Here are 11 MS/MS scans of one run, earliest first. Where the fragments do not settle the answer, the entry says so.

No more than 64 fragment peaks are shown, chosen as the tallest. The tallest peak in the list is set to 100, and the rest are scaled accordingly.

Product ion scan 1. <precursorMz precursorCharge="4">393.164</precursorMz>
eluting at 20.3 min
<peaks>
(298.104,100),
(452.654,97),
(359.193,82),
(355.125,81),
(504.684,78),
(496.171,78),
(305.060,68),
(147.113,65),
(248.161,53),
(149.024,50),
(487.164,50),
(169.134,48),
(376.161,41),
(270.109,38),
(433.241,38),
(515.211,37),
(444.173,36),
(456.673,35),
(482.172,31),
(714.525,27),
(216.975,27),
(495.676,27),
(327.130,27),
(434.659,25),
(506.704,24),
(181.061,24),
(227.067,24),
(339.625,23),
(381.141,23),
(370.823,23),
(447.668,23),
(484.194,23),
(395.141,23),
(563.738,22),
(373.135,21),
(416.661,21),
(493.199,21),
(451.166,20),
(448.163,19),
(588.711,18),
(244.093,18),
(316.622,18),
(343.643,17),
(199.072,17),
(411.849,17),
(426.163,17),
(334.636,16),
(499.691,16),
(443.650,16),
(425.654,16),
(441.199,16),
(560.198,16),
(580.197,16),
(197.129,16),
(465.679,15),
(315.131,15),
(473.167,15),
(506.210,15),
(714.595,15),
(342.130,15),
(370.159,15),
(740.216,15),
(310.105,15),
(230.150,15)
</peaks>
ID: EDAGAPVEDSQGQTK and a calcium ion in place of two protons (+37.947 Da), position not fixed by the fragments
Probability correct: 90%
Organism: Mus musculus
Marked peaks: 147.113 y1+ +K; 248.161 y2+ +T; 433.241 y4+ +GQ; 465.679 y8++; 515.211 y9++ +V; 563.738 y10++ +P; 373.135 b4+; 444.173 b5+ +A; 230.150 y2-H2O+; 359.193 y3-NH3+; 456.673 y8-H2O++; 506.210 y9-H2O++; 506.704 y9-NH3++; 227.067 b2-H2O+; 298.104 b3-H2O+; 355.125 b4-H2O+; 426.163 b5-H2O+; 244.093 internal-DAG; 315.131 internal-DAGA

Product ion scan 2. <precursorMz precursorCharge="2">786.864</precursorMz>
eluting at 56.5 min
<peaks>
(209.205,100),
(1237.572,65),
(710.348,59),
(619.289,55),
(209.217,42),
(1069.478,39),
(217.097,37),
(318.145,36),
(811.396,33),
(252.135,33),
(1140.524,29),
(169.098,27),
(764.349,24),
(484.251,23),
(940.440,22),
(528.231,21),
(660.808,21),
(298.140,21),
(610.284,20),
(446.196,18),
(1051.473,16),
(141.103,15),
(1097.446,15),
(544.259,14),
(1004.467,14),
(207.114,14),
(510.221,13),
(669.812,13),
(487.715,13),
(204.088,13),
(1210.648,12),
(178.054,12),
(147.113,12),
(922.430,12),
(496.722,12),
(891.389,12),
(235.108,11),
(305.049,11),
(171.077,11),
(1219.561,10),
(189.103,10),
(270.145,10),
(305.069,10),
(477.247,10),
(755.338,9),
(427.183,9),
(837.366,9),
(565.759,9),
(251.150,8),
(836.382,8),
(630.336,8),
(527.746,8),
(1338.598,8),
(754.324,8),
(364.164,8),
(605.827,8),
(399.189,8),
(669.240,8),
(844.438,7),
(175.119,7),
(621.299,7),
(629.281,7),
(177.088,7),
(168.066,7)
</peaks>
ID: FSTPAEETPEHLGSA
Probability correct: 99%
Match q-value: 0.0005; Organism: Mus musculus; Cleavage: one end was not made by the enzyme
Marked peaks: 177.088 y2+ +SA; 484.251 y5+ +HLG; 710.348 y7+ +PE; 811.396 y8+ +T; 940.440 y9+ +E; 1069.478 y10+ +E; 1140.524 y11+ +A; 1237.572 y12+ +P; 619.289 y12++; 669.812 y13++ +T; 235.108 b2+ +FS; 922.430 y9-H2O+; 1051.473 y10-H2O+; 1219.561 y12-H2O+; 610.284 y12-H2O++; 660.808 y13-H2O++; 217.097 b2-H2O+; 318.145 b3-H2O+; 207.114 a2+; 141.103 internal-PA-CO; 169.098 internal-PA; 251.150 internal-HL; 252.135 internal-TPA-H2O; 270.145 internal-TPA; 298.140 internal-PAE; 364.164 internal-PEH; 399.189 internal-TPAE; 427.183 internal-PAEE; 477.247 internal-PEHL; 528.231 internal-PAEET; 621.299 internal-PEHLGS

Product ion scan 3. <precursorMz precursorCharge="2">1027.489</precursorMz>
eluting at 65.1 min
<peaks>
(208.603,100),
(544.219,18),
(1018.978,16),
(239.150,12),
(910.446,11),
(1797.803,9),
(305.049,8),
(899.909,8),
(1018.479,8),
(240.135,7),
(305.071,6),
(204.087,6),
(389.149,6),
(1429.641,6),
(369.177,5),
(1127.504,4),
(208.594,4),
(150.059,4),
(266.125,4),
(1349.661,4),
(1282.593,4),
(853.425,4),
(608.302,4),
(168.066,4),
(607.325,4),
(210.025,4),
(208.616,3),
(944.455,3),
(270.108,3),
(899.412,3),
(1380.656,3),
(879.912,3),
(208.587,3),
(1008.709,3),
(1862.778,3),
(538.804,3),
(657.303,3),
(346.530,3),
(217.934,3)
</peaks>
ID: QKPDGVFQEDGPVIHQEM
Probability correct: 90%
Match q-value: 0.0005; Organism: Mus musculus; Cleavage: one end was not made by the enzyme
Marked peaks: 150.059 y1+ +M; 544.219 y4+ +HQE; 657.303 y5+ +I; 853.425 y7+ +PV; 910.446 y8+ +G; 1429.641 y12+; 1797.803 y16+; 899.412 y16++; 389.149 y3-H2O+; 239.150 b2-H2O+; 240.135 b2-NH3+; 607.325 b6-H2O+; 608.302 b6-NH3+; 1127.504 b10-NH3+; 1380.656 b13-NH3+; 944.455 b17-NH3++; 1018.479 parent-H2O++; 1018.978 parent-NH3++; 266.125 internal-HQ; 270.108 internal-PDG; 369.177 internal-PDGV

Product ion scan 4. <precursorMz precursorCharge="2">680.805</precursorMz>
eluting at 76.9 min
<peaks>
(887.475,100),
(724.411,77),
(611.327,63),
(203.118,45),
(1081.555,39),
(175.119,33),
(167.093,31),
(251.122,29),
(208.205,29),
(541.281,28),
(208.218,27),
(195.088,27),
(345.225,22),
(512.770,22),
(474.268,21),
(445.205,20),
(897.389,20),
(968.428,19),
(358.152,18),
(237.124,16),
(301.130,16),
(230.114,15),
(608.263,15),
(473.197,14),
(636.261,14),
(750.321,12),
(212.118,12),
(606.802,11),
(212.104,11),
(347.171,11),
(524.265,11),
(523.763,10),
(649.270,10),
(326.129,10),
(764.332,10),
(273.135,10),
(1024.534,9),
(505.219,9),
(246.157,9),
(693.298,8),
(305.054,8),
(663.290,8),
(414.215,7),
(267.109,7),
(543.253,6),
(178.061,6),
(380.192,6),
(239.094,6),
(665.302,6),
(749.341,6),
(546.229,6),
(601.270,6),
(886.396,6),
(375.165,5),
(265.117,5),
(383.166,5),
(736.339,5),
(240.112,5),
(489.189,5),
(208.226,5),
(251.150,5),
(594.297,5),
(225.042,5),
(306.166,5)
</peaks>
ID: GATYAFTGSHYW
Probability correct: 90%
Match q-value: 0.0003; Organism: Mus musculus; Cleavage: one end was not made by the enzyme
Marked peaks: 505.219 y3+ +HYW; 649.270 y5+ +GS; 750.321 y6+ +T; 897.389 y7+ +F; 968.428 y8+ +A; 230.114 b3+ +GAT; 212.104 b3-H2O+; 375.165 b4-H2O+

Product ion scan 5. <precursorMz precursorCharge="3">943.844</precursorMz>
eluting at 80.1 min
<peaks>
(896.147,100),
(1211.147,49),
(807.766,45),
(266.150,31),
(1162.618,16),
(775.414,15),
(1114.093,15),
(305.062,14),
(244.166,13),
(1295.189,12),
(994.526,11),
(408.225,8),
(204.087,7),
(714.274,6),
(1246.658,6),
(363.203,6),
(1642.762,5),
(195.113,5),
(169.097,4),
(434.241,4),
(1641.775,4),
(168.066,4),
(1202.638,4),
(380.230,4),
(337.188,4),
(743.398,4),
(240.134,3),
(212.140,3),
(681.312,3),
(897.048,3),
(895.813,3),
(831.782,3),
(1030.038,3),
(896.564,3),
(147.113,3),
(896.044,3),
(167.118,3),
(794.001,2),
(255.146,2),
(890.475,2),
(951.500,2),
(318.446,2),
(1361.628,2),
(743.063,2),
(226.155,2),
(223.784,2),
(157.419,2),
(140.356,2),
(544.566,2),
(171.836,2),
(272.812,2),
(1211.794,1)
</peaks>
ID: AAPPAPPPAAPASC[Carbamidomethyl]LLGASGGPRPQPGLPR with an M+1 precursor
Probability correct: 60%
Lower-ranked matches: anything else - 40%
Marked peaks: 994.526 y20++; 1030.038 y21++ +A; 1114.093 y23++ +PA; 1162.618 y24++ +P; 1211.147 y25++ +P; 1246.658 y26++ +A; 1295.189 y27++ +P; 896.147 y28+++ +P; 240.134 b3+ +AAP; 337.188 b4+ +P; 408.225 b5+ +A; 255.146 y2-NH3+; 1202.638 y25-NH3++; 212.140 a3+; 380.230 a5+; 266.150 internal-APP; 363.203 internal-PPAP; 434.241 internal-PPPAA

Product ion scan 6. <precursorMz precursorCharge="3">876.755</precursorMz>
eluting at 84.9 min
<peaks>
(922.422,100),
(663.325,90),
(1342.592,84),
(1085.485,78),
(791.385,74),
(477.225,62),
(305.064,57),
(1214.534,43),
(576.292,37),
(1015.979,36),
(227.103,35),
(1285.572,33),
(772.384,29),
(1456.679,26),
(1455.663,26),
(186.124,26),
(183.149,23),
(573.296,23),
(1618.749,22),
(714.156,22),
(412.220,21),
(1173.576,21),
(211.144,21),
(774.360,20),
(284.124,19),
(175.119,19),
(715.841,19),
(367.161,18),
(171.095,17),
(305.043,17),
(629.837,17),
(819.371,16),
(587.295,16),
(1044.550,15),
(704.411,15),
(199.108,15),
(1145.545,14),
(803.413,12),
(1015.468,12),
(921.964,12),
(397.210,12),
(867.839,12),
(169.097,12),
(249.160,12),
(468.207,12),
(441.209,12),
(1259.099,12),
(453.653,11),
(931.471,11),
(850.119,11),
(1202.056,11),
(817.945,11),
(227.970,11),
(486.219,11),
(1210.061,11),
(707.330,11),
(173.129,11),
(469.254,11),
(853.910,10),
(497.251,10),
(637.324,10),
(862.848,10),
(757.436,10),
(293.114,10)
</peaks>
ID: LPEGTTPEK[Carbamidomethyl]YLGAEYMQSVGNMR
Probability correct: 60%
Lower-ranked matches: LPEGTTPE[Carbamidomethyl]KYLGAEYMQSVGNMR - 15%; anything else - 25%
Marked peaks under the best match: 175.119 y1+ +R; 477.225 y4+ +GNM; 576.292 y5+ +V; 663.325 y6+ +S; 791.385 y7+ +Q; 922.422 y8+ +M; 1085.485 y9+ +Y; 1214.534 y10+ +E; 1285.572 y11+ +A; 1342.592 y12+ +G; 1455.663 y13+ +L; 1618.749 y14+ +Y; 1015.468 y17++ +PEK[Carbamidomethyl]; 211.144 b2+ +LP; 397.210 b4+ +EG; 1173.576 b10+; 587.295 b10++; 772.384 b14++; 853.910 b15++ +Y; 774.360 y7-NH3+; 497.251 b9-NH3++; 183.149 a2+; 199.108 internal-TP; 227.103 internal-PE; 284.124 internal-PEG; 293.114 internal-EY; 412.220 internal-PEK[Carbamidomethyl]; 486.219 internal-PEGTT; 1456.679 y13+ isotope

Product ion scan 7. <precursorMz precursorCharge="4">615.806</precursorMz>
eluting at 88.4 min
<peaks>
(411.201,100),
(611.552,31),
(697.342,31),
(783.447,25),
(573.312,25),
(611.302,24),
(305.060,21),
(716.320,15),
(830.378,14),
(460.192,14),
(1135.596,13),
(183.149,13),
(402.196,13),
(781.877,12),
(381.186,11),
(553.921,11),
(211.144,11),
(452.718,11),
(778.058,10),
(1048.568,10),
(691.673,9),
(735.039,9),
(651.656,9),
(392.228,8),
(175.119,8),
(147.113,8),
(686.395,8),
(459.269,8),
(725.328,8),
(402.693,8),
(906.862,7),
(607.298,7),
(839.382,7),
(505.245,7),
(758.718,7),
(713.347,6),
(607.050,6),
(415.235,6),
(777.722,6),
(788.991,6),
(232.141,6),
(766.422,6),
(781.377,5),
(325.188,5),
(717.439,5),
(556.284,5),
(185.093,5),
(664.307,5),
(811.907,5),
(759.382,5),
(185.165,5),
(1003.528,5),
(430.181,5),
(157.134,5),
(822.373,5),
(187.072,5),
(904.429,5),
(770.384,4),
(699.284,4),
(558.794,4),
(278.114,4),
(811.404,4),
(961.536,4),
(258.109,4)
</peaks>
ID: no reliable match

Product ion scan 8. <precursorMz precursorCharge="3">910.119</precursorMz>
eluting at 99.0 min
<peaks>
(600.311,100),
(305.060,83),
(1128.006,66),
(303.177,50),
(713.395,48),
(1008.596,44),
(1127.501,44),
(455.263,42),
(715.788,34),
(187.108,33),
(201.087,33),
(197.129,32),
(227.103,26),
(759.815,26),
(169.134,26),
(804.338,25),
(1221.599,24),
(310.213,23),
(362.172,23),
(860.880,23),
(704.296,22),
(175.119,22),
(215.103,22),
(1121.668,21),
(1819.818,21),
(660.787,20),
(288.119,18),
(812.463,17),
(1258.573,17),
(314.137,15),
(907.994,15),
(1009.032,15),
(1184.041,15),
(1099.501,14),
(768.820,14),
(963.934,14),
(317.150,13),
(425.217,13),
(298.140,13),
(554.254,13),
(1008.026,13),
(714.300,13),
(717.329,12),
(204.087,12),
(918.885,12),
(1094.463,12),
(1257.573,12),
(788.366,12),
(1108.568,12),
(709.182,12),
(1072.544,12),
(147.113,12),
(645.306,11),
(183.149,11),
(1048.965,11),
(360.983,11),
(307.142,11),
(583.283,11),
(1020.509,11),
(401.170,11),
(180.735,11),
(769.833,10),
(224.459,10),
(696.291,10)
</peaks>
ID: AESPEAEAESPLSSEALVPVLPAQER with a sodium ion in place of a proton (+21.982 Da) (unlocalised)
Probability correct: 40%
Lower-ranked matches: anything else - 60%
Marked peaks: 175.119 y1+ +R; 600.311 y5+; 713.395 y6+ +L; 812.463 y7+ +V; 455.263 y8++ +P; 1121.668 y10+ +LV; 1008.026 y19++; 1072.544 y20++ +E; 201.087 b2+ +AE; 288.119 b3+ +S; 714.300 b7+; 1819.818 b18+; 583.283 y5-NH3+; 696.291 b7-H2O+; 298.140 internal-PEA; 310.213 internal-LVP; 314.137 internal-ESP; 401.170 internal-EAEA

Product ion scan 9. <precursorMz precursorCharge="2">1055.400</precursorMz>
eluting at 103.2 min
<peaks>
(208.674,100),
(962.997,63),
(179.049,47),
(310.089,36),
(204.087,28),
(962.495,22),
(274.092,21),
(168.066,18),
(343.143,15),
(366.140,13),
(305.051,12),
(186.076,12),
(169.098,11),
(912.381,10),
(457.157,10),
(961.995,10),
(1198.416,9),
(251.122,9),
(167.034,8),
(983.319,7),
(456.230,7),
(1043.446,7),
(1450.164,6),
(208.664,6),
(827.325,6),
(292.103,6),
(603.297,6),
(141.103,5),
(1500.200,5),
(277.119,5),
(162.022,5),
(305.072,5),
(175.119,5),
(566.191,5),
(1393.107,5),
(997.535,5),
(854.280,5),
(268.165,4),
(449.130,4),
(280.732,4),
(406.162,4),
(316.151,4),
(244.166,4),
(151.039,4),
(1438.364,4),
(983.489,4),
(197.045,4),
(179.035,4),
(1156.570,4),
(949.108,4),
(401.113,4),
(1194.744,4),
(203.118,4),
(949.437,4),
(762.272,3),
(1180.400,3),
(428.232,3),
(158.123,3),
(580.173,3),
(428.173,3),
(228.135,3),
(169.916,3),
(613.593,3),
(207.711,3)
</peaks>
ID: FEEC[Carbamidomethyl]C[Carbamidomethyl]QENTPMNIFMC[Carbamidomethyl]
Probability correct: 99%
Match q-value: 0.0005; Organism: Mus musculus; Cleavage: one end was not made by the enzyme
Marked peaks: 179.049 y1+ +C[Carbamidomethyl]; 310.089 y2+ +M; 457.157 y3+ +F; 912.381 y7+; 277.119 b2+ +FE; 406.162 b3+ +E; 566.191 b4+ +C[Carbamidomethyl]; 854.280 b6+ +C[Carbamidomethyl]Q; 983.319 b7+ +E; 1198.416 b9+ +NT; 1180.400 b9-H2O+; 343.143 internal-PMN; 449.130 internal-C[Carbamidomethyl]C[Carbamidomethyl]Q; 456.230 internal-PMNI; 603.297 internal-PMNIF

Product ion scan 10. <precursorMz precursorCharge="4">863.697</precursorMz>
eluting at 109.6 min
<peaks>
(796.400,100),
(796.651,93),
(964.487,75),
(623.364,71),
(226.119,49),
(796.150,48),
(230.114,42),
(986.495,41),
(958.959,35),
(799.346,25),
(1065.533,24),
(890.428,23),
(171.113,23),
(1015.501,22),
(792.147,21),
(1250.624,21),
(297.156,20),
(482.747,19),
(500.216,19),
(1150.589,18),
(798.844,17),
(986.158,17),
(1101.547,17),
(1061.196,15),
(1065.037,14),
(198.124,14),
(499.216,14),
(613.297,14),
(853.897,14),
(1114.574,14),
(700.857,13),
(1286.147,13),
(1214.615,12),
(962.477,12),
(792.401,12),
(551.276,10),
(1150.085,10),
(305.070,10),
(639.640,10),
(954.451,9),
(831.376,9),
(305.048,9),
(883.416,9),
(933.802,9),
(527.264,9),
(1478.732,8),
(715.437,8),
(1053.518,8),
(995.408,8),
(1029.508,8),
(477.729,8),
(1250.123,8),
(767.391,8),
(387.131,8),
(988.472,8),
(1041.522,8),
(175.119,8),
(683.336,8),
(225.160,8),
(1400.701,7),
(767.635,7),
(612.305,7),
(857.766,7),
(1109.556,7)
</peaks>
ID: IGVPQASDLAAEAVVLHYTDWLHPEDPTHLR with an M+1 precursor
Probability correct: 98%
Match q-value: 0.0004; Organism: Mus musculus
Marked peaks: 175.119 y1+ +R; 623.364 y5+; 964.487 y8+ +PED; 482.747 y8++; 1101.547 y9+ +H; 551.276 y9++; 1400.701 y11+ +WL; 700.857 y11++; 890.428 y14++ +YTD; 958.959 y15++ +H; 639.640 y15+++; 1015.501 y16++ +L; 1065.037 y17++ +V; 1114.574 y18++ +V; 1150.085 y19++ +A; 1250.123 y21++ +AE; 962.477 y25+++; 1478.732 y26++ +A; 986.158 y26+++; 1061.196 y28+++ +PQ; 796.150 y28++++; 171.113 b2+ +IG; 297.156 internal-PQA; 499.216 internal-PQASD; 500.216 internal-PQASD isotope; 796.400 y28++++ isotope; 796.651 y28++++ 2nd isotope; 986.495 y26+++ isotope; 1065.533 y17++ isotope; 1150.589 y19++ isotope; 1250.624 y21++ isotope

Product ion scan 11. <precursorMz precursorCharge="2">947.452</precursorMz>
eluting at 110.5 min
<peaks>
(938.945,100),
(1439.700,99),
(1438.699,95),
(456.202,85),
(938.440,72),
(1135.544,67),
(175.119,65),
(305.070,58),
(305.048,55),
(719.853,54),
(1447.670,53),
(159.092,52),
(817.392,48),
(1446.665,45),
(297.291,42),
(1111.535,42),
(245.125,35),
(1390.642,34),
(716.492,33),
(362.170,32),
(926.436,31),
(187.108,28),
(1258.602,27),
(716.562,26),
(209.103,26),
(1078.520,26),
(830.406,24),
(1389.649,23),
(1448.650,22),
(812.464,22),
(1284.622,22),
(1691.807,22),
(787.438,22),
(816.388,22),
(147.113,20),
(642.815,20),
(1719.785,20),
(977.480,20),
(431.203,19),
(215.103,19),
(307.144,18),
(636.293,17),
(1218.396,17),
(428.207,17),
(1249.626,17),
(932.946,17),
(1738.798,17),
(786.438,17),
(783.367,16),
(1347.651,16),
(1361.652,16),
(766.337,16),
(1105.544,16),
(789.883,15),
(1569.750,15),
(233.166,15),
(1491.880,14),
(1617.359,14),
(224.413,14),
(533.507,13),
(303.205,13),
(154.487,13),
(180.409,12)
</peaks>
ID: C[Pyro-carbamidomethyl]GVRPGPGSFLFMGWSR
Probability correct: 35%
Lower-ranked matches: anything else - 65%
Marked peaks: 175.119 y1+ +R; 636.293 y5+; 783.367 y6+ +F; 1284.622 y11+; 642.815 y11++; 1438.699 y13+ +PG; 719.853 y13++; 456.202 b4+; 1111.535 b11+; 1258.602 b12+ +F; 1389.649 b13+ +M; 1446.665 b14+ +G; 1719.785 b16+ +WS; 245.125 y2-NH3+; 431.203 y3-NH3+; 766.337 y6-NH3+; 428.207 a4+; 1361.652 a13+; 938.440 parent-H2O++; 938.945 parent-NH3++; 159.092 Imm-W; 1390.642 b13+ isotope; 1439.700 y13+ isotope; 1447.670 b14+ isotope

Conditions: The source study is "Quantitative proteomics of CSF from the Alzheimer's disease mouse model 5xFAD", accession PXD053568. The sample is from Mus musculus. Recorded for this sample: material: cerebrospinal fluid. The enzyme used for digestion was trypsin. MS instrument: Q Exactive HF | fragmentation: HCD.